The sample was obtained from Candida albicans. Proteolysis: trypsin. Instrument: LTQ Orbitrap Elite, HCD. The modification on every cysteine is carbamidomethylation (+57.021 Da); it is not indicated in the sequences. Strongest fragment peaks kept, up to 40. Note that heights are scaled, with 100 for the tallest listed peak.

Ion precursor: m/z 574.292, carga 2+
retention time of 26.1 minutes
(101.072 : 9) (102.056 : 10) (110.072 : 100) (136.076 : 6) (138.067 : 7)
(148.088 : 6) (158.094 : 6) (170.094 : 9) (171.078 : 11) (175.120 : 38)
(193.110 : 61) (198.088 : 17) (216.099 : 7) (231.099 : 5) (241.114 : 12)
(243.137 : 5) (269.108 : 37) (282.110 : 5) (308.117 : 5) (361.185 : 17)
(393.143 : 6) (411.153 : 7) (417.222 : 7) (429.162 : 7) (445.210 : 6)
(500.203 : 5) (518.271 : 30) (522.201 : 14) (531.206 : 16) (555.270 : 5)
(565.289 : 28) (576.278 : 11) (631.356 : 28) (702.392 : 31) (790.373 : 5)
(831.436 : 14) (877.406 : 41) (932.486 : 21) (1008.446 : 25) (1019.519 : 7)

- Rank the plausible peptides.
  QSTEALTQNR
Confidence in the match: secure

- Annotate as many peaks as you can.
  a1 101.072, immonium E 102.056, y1-NH3 158.094, y1 175.120, b2-H2O 198.088, b2 216.099, y3 417.222, b4-NH3 429.162, b5-NH3 500.203, y4 518.271, parent-H2O(2+) 565.289, y5 631.356, y6 702.392, y7 831.436, y8 932.486, y9 1019.519
Apparently also in the isolation window: HMSLNSDADR/2 at m/z 573.26, with b2 269.108, y3 361.185, y7 790.373, y8 877.406, y9 1008.446